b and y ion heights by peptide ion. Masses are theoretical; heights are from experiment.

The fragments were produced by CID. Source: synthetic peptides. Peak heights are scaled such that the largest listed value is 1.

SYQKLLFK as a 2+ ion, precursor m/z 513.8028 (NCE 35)
[147.113] 0.03 <y1>
[251.103] 0.28 <b2>
[254.132] 0.01 <b4²⁺>
[294.181] 0.39 <y2>
[367.216] 0.02 <b6²⁺>
[379.161] 0.11 <b3>
[388.755] 0.18 <y6²⁺>
[407.265] 0.29 <y3>
[440.750] 0.07 <b7²⁺>
[470.287] 0.22 <y7²⁺>
[507.256] 0.02 <b4>
[520.349] 0.21 <y4>
[620.340] 0.17 <b5>
[648.444] 0.78 <y5>
[733.424] 0.37 <b6>
[776.503] 1.00 <y6>
[880.493] 0.32 <b7>

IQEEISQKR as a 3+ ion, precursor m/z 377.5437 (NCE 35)
[242.150] 0.14 <b2>
[259.656] 0.02 <y4²⁺>
[316.198] 0.16 <y5²⁺>
[445.241] 1.00 <y7²⁺>
[500.235] 0.54 <b4>
[509.270] 0.61 <y8²⁺>
[518.305] 0.03 <y4>
[631.389] 0.01 <y5>

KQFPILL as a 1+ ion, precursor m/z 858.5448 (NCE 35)
[358.270] 0.05 <y3>
[404.229] 0.19 <b3>
[455.323] 0.30 <y4>
[501.282] 0.02 <b4>
[602.391] 0.50 <y5>
[614.366] 0.17 <b5>
[727.450] 1.00 <b6>
[730.450] 0.13 <y6>